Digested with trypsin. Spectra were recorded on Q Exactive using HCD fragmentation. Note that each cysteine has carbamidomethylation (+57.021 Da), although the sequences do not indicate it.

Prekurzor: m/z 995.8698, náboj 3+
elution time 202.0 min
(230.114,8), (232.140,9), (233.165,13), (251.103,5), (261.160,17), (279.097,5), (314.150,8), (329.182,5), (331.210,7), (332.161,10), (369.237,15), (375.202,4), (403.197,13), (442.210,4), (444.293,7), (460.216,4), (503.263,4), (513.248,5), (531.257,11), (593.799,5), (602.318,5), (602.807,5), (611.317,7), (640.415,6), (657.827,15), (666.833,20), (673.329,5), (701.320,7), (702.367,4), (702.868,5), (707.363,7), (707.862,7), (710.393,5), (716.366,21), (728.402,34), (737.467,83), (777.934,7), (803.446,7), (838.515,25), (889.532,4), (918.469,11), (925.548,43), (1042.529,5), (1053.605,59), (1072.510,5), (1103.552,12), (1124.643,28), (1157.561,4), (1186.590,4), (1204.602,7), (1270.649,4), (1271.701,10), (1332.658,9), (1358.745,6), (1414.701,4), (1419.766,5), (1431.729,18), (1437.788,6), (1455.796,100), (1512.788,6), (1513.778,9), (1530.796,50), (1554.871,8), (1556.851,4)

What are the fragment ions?
| m/z | ion |
|---|---|
| 232.140 | y2 |
| 331.210 | y3 |
| 444.293 | y4 |
| 640.415 | y6 |
| 737.467 | y7 |
| 369.237 | y7(2+) |
| 838.515 | y8 |
| 925.548 | y9 |
| 1053.605 | y11 |
| 1124.643 | y12 |
| 1271.701 | y13 |
| 1358.745 | y14 |
| 1455.796 | y15 |
| 728.402 | y15(2+) |
| 1554.871 | y16 |
| 777.934 | y16(2+) |
| 261.160 | b2 |
| 803.446 | b6 |
| 918.469 | b7 |
| 1103.552 | b9 |
| 1204.602 | b10 |
| 602.807 | b10(2+) |
| 1332.658 | b11 |
| 666.833 | b11(2+) |
| 1431.729 | b12 |
| 716.366 | b12(2+) |
| 1530.796 | b13 |
| 1437.788 | y15-H2O |
| 1186.590 | b10-H2O |
| 593.799 | b10-H2O(2+) |
| 657.827 | b11-H2O(2+) |
| 1414.701 | b12-NH3 |
| 707.363 | b12-H2O(2+) |
| 1512.788 | b13-H2O |
| 1513.778 | b13-NH3 |
| 233.165 | a2 |
| 230.114 | internal-QT |
| 314.150 | internal-PSF-H2O |
| 329.182 | internal-TQV |
| 332.161 | internal-PSF |
| 403.197 | internal-PSFA |
| 460.216 | internal-PSFAG |
| 531.257 | internal-PSFAGA |
| 707.862 | b12-H2O(2+) M+1 |

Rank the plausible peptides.
#1 LFLDKWDGQTQVVPSFAGASTPPVIVGR - 99%